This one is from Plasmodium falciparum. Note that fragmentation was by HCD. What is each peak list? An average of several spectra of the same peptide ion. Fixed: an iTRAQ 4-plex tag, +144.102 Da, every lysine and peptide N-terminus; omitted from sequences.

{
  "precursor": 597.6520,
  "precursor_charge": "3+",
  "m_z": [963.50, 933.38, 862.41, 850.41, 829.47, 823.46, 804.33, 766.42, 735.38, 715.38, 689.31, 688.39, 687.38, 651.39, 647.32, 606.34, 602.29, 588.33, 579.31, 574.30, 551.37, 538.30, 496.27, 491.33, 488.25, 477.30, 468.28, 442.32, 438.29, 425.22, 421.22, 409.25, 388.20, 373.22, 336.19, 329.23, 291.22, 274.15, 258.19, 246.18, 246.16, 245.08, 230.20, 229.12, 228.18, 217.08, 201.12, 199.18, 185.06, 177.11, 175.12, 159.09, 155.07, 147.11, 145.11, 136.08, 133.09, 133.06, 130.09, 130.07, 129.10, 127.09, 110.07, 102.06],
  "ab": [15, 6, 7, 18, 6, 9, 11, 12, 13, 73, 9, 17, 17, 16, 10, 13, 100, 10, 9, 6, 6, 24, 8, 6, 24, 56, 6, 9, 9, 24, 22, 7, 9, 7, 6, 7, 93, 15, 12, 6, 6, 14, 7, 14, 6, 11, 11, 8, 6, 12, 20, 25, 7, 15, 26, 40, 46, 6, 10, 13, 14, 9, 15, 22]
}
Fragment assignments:
291.22,y1
477.30,y2
606.34,y3
735.38,y4
850.41,y5
963.50,y6
258.19,b1
373.22,b2
488.25,b3
602.29,b4
715.38,b5
588.33,y3-H2O
230.20,a1
574.30,a4
687.38,a5
201.12,int LD-CO
217.08,int DE-CO
229.12,int LD
245.08,int DE
102.06,E immonium
159.09,W immonium
145.11,intact tag
Assignment: IDDNIILDEEWK
Confidence: firm
PTMs: only the fixed ones | Elemental formula: C75[13C]6H127N17[15N]2O26 | Calculated mass: 1789.9342 Da | Intensity explained: 54% | Backbone bonds with an ion: 11 of 11